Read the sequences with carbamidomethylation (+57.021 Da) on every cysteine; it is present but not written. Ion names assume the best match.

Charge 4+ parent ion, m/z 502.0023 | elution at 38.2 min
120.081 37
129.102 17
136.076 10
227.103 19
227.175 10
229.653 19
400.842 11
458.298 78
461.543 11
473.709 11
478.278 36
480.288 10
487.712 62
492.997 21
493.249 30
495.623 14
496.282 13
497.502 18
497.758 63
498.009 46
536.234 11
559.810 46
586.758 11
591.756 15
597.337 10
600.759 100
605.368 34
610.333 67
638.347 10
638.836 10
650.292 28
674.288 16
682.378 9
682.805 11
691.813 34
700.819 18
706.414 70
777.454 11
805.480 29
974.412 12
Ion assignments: 458.298 is y4, 229.653 is y4 2+, 605.368 is y5, 706.414 is y6, 805.480 is y7, 974.412 is b7, 487.712 is b7 2+, 536.234 is b8 2+, 600.759 is b9 2+, 400.842 is b9 3+, 650.292 is b10 2+, 700.819 is b11 2+, 129.102 is y1-H2O, 591.756 is b9-H2O 2+, 691.813 is b11-H2O 2+, 497.502 is precursor-H2O 4+, 227.103 is internal PE, 120.081 is immonium F, 136.076 is immonium Y
Peptide call: EHRLDYCPEVTFPLTK (prob. 90%)
Chemical formula: C90H137N23O27S; Error: +1.3 ppm; Share of listed intensity explained: 57%; Precursor neutral mass: 2003.980 Da

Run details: Fragmentation used: HCD. These are synthetic peptides, not a digest.